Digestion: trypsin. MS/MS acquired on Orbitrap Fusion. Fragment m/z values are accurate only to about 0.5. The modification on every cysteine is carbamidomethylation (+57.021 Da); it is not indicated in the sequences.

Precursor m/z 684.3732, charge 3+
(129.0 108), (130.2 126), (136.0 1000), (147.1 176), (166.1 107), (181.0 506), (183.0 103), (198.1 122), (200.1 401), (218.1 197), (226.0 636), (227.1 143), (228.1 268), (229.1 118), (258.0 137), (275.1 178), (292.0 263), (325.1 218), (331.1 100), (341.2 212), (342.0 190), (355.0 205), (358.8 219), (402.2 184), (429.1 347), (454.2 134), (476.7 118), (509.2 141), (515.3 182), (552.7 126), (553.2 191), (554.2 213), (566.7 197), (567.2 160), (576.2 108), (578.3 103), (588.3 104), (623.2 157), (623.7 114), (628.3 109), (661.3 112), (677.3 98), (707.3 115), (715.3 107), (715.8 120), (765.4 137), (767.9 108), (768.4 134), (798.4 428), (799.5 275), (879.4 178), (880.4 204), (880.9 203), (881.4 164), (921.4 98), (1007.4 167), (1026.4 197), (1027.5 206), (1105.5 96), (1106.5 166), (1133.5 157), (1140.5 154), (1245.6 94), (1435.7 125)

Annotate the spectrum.
y1: 147.1
y2: 218.1
y3: 331.1
y3^2: 166.1
y4: 402.2
y5: 515.3
y6: 628.3
y7: 765.4
y8: 879.4
y9: 1007.4
y10: 1106.5
y10^2: 554.2
y12^2: 661.3
y13: 1435.7
y14^2: 767.9
y16^2: 880.4
b2: 292.0
y1-18: 129.0
y2-18: 200.1
b2-17: 275.1
b9-18: 1026.4
a5: 588.3
immonium Y: 136.0

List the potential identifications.
YQPQVNSQVQNHILALAK (confident)